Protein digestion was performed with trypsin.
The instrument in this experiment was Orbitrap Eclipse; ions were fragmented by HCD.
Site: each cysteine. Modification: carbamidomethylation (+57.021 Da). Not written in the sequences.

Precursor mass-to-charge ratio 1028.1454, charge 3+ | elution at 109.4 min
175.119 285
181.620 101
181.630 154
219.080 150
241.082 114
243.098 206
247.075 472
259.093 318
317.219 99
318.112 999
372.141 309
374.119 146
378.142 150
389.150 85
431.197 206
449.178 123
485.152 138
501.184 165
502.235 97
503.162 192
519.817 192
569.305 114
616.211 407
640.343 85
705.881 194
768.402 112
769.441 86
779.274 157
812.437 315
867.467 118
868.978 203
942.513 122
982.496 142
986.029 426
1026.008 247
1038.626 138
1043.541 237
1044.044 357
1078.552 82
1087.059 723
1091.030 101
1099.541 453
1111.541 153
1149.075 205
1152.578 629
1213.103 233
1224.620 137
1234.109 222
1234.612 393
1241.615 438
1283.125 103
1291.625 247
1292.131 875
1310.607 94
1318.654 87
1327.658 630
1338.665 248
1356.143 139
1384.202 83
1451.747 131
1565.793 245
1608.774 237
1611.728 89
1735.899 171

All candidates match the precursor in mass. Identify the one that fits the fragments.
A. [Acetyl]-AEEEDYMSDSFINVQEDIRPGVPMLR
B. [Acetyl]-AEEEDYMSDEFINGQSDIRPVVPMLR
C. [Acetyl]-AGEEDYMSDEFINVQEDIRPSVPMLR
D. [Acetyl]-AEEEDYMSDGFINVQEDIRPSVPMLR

Pick A, [Acetyl]-AEEEDYMSDSFINVQEDIRPGVPMLR.

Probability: 99%
Marked peaks: 1087.06 y19++; 1152.58 y20++; 986.03 y17++; 616.21 b5; 1234.61 y21++ 13C; 1044.04 y18++ 13C; 812.44 y14++; 372.14 b3; 175.12 y1; 1291.63 y22++; 1043.54 y18++; 1234.11 y21++; 243.10 b2; 868.98 y15++; 705.88 y12++; 519.82 y9++; 503.16 internal EEED; 501.18 b4; 779.27 b6; 374.12 internal EED; 1356.14 y23++; 1038.63 y9; 942.51 y16++; 769.44 y7; 1078.55 y19-NH3++